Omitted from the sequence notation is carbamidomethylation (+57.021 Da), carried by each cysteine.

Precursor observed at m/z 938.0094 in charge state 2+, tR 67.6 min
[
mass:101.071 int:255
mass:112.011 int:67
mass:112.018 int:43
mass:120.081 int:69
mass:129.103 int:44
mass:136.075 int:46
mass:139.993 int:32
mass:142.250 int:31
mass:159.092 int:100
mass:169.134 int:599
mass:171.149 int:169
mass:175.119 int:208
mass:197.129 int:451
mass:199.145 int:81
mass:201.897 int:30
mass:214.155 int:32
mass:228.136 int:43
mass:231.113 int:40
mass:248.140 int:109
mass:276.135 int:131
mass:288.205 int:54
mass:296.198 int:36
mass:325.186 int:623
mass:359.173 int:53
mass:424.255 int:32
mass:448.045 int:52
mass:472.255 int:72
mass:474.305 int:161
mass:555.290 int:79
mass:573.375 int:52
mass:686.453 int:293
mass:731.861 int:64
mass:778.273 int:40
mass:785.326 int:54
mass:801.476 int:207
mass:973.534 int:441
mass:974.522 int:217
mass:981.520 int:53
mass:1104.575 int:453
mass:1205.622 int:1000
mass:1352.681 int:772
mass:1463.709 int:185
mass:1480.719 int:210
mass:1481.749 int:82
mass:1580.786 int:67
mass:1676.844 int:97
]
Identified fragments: 101.071 is imm(Q); 120.081 is imm(F); 169.134 is VP-CO internal; 171.149 is a2+; 175.119 is y1+; 197.129 is VP internal; 199.145 is b2+; 228.136 is VQ internal; 248.140 is QF-CO internal; 276.135 is QF internal; 288.205 is y2+; 296.198 is b3+; 325.186 is PVQ internal; 424.255 is VPVQ internal; 472.255 is PVQF internal; 474.305 is y4+; 573.375 is y5+; 686.453 is y6+; 731.861 is y13-H2O++; 801.476 is y7+; 973.534 is y9+; 1104.575 is y10+; 1205.622 is y11+; 1352.681 is y12+; 1463.709 is y13-NH3+; 1676.844 is y15+
Candidate sequences:
1. VVPVQFTMGDDLVSVIR - very high, 99%
Modified residues: none
Chemical formula: C84H139N21O25S
Theoretical neutral mass: 1873.9972 Da
Error: +3.8 ppm
Intensity explained: 83%
Protein: Soluble ligand binding domain-containingprotein (TPE_1069, S5ZTV9)
Position in protein: 305-321
Residues the ladder does not order: V4-Q5, G9-D10, S14-V15

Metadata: Sample details: organism: Treponema pedis; material: cell pellet. enzyme=trypsin. Instrument = Q Exactive.